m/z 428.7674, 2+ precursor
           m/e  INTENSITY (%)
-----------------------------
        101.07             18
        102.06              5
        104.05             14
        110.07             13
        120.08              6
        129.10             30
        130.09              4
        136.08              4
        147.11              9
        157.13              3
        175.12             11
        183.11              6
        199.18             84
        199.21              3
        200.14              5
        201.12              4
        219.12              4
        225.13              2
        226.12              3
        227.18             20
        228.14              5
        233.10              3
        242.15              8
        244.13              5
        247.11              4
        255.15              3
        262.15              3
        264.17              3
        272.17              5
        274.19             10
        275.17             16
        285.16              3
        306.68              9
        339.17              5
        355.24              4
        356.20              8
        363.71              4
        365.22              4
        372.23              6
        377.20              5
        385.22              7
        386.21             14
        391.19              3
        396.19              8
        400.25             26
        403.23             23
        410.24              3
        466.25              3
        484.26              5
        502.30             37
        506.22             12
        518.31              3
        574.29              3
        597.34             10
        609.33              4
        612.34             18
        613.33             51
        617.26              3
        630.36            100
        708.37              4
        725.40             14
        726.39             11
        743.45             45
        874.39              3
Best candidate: LLQVQGAK - very strong
Modified residues: none; Mass error: +2.9 ppm; Explained intensity: 65%; Bonds covered: 6 of 7; Order taken from the database: G6-A7
What each peak is: 101.07 [imm. Q]; 129.10 [y(1)-H2O]; 130.09 [y(1)-NH3]; 147.11 [y(1)]; 199.18 [a(2)]; 200.14 [y(2)-H2O]; 201.12 [y(2)-NH3]; 227.18 [b(2)]; 228.14 [internal-QV]; 242.15 [internal-LQ]; 275.17 [y(3)]; 285.16 [internal-VQG]; 355.24 [b(3)]; 356.20 [internal-QVQ]; 363.71 [y(7)-NH3++]; 372.23 [y(7)++]; 385.22 [y(4)-H2O]; 386.21 [y(4)-NH3]; 403.23 [y(4)]; 502.30 [y(5)]; 613.33 [y(6)-NH3]; 630.36 [y(6)]; 743.45 [y(7)]

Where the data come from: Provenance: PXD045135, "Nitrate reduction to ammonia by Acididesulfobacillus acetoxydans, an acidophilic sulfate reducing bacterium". Species sampled: Acididesulfobacillus acetoxydans. Peptides were produced with trypsin as the protease. Note that the data were acquired on Orbitrap Exploris 480 with HCD fragmentation.